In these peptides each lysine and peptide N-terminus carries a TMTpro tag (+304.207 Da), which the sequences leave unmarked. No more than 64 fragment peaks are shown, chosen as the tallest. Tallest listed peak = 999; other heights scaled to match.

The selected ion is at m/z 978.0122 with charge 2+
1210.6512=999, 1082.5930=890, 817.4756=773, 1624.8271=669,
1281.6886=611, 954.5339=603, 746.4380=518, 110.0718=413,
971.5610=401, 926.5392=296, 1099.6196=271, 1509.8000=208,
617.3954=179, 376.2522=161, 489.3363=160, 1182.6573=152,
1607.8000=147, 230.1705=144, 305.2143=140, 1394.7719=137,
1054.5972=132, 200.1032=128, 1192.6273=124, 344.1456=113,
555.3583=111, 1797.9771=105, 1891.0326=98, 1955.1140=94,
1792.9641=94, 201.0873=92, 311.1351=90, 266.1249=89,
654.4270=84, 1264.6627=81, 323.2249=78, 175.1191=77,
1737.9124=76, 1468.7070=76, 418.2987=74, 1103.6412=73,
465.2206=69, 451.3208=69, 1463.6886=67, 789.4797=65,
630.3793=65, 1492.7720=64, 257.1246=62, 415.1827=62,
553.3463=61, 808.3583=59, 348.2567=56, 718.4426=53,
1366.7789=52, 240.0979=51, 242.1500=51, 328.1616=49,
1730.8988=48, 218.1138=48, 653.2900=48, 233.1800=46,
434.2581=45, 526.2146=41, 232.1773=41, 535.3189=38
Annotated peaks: y(2) +QA = 218.11; b(1) +A = 376.25; b(2) +L = 489.34; b(3) +Q = 617.40; b(4) +E = 746.44; b(5) +A = 817.48; b(6) +H = 954.53; b(7) +Q = 1082.59; b(8) +Q = 1210.65; b(9) +A = 1281.69; b(10) +L = 1394.77; b(11) +D = 1509.80; b(12) +D = 1624.83; b(13) +L = 1737.91; y(2)-H2O = 200.10; y(2)-NH3 = 201.09; b(9)-NH3 = 1264.66; b(11)-NH3 = 1492.77; b(12)-NH3 = 1607.80; a(1) = 348.26; a(4) = 718.44; a(5) = 789.48; a(6) = 926.54; a(7) = 1054.60; a(8) = 1182.66; a(10) = 1366.78; internal LQ = 242.15; internal QQ = 257.12; internal HQ = 266.12; internal QQA = 328.16; internal LDD = 344.15; internal ALDD = 415.18; internal AHQQ = 465.22; imm H = 110.07; whole tag = 305.21
Peptide call: ALQEAHQQALDDLQA (prob. 0.99)
PTMs: only the fixed ones
Chemical formula: C77[13C]7H136N22[15N]2O29
Intensity explained: 76%
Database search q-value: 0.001
Neutral mass: 1954.010 Da
Cleavage: one end was not made by the enzyme
Stretches of unproven order: Q14-A15

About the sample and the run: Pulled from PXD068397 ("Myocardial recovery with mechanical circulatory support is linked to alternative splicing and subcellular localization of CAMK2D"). The sample derives from Homo sapiens. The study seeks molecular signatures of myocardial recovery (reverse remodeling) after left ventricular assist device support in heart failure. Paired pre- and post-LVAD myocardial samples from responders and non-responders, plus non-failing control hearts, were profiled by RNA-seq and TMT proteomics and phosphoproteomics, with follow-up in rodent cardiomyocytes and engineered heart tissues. Proteins were subjected to digestion with trypsin. Measured on Q Exactive HF-X. Fragment peaks have been charge-reduced to 1+ wherever their charge could be determined.